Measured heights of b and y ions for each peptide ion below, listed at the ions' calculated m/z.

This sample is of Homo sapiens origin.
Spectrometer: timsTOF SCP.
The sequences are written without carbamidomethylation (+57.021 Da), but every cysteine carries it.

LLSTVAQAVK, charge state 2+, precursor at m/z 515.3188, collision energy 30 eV
317.218 360 "y3", 445.277 476 "y4", 516.314 447 "y5", 615.382 615 "y6", 716.430 403 "y7"
784.456 202 "b8", 803.462 999 "y8", 916.546 240 "y9"

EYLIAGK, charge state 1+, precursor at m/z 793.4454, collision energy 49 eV
275.171 357 "y3", 293.113 753 "b2", 388.255 367 "y4", 406.197 425 "b3", 501.340 999 "y5"
519.281 367 "b4", 590.318 314 "b5", 664.403 270 "y6"

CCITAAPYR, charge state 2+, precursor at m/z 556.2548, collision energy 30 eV
321.069 958 "b2", 338.182 455 "y2", 434.153 449 "b3", 435.235 372 "y3", 506.272 449 "y4"
535.200 455 "b4", 577.309 999 "y5", 678.357 810 "y6", 791.441 686 "y7", 951.472 443 "y8"

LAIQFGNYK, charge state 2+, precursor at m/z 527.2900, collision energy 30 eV
310.176 999 "y2", 424.219 648 "y3", 481.241 601 "y4", 628.309 827 "y5", 756.367 632 "y6"
869.452 367 "y7", 940.489 780 "y8"

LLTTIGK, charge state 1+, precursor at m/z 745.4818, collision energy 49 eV
227.175 999 "b2", 317.218 897 "y3", 328.223 805 "b3", 418.266 958 "y4", 429.271 846 "b4"
519.314 662 "y5", 542.355 510 "b5", 599.376 805 "b6", 632.398 683 "y6"

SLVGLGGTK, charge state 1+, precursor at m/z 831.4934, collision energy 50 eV
300.192 215 "b3", 305.182 247 "y3", 357.213 318 "b4", 362.203 321 "y4", 470.297 161 "b5"
475.287 263 "y5", 527.319 312 "b6", 532.309 999 "y6", 584.340 257 "b7", 631.377 344 "y7"
744.461 183 "y8"

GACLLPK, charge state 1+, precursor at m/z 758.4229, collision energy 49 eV
244.166 455 "y2", 289.096 734 "b3", 357.250 600 "y3", 402.181 999 "b4", 470.334 183 "y4"
515.265 322 "b5", 701.401 139 "y6"

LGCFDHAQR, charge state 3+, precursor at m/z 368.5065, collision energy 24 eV
374.215 786 "y3", 467.203 138 "y7^2", 511.274 680 "y4", 626.300 999 "y5", 773.369 436 "y6"

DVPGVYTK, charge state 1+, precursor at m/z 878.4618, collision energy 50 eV
411.224 927 "y3", 468.245 834 "b5", 510.292 690 "y4", 631.309 824 "b6", 664.366 783 "y6"
732.356 999 "b7", 763.435 422 "y7"

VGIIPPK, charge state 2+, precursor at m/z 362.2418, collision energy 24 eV
244.166 193 "y2", 341.218 999 "y3", 454.302 185 "y4", 567.386 90 "y5", 624.408 260 "y6"

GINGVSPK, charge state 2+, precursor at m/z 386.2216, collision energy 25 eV
244.166 291 "y2", 331.198 229 "y3", 342.177 169 "b4", 430.266 272 "y4", 487.287 310 "y5"
601.330 999 "y6", 714.414 124 "y7"